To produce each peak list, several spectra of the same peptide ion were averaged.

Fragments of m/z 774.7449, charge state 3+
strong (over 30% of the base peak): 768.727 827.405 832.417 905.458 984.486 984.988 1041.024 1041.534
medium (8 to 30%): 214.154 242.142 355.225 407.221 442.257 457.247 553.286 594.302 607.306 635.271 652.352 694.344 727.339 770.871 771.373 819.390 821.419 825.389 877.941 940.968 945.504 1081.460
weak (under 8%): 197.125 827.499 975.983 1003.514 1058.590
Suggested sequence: QLISAGVLSELFENNIHQGPR (prob. 99%)
Formula: C102H164N30O32
Intensity explained: 76%
Stretches of unproven order: Q1-L2, G6-V7, E10-N14, N15-I16, Q18-R21
Ions assigned: 768.727 = prec-H2O^3, 984.988 = y(18)^2 13C, 1041.534 = y(19)^2 13C, 984.486 = y(18)^2, 1041.024 = y(19)^2, 827.405 = y(14)^2, 905.458 = y(16)^2, 594.302 = y(5), 553.286 = b(6)-NH3, 771.373 = y(13)^2 13C, 940.968 = y(17)^2, 355.225 = b(3), 770.871 = y(13)^2, 214.154 = a(2), 821.419 = y(7), 727.339 = y(12)^2, 242.142 = b(2), 652.352 = b(7)-NH3, 457.247 = y(4), 442.257 = b(4), 694.344 = y(19)^3, 975.983 = y(18)-NH3^2

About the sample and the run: Source organism: Zea mays. Fragmentation mode: CID.